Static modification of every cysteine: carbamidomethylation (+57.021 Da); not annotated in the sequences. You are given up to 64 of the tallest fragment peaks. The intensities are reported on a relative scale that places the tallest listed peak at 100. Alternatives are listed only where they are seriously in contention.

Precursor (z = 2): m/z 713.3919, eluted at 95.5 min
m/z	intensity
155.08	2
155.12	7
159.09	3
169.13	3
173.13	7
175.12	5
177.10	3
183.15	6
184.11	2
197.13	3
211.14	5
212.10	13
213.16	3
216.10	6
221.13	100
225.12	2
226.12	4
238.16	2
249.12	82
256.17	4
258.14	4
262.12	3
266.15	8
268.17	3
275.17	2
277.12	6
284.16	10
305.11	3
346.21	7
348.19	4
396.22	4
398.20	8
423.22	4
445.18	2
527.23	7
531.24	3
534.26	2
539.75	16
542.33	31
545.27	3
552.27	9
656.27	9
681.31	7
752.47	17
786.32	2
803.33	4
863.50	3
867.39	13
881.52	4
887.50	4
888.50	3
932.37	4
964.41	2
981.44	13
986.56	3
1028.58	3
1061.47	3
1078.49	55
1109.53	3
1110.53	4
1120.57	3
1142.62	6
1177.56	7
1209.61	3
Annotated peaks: y2+ +QK at 275.17, y3+ +A at 346.21, y5+ +PV at 542.33, y7+ +PI at 752.47, y9+ +FE at 1028.58, y10+ +N at 1142.62, b2+ +(ac)-IQ at 284.16, b4+ +NF at 545.27, y2-NH3+ at 258.14, y8-H2O+ at 863.50, b2-H2O+ at 266.15, a2+ at 256.17
Possible identities:
* (ac)-IQNFEPIPVAQK | 0.90
Theoretical neutral mass: 1424.7664 Da
Matched intensity: 17%
Backbone bonds with an ion: 7 of 11
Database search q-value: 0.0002
Taxon: Bombyx mori
Precursor neutral mass: 1424.769 Da
Order not shown by the fragments: I1-Q2, P6-I7, P8-V9, Q11-K12

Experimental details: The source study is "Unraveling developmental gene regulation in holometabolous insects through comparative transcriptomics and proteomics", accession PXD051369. Species of origin: Bombyx mori. Sample details: material: whole animal; time: pupa, day 3 post-pupation; stage: pupa. Cleavage enzyme: trypsin. The fragmentation method was HCD, and the measurements were made on Orbitrap Exploris 480.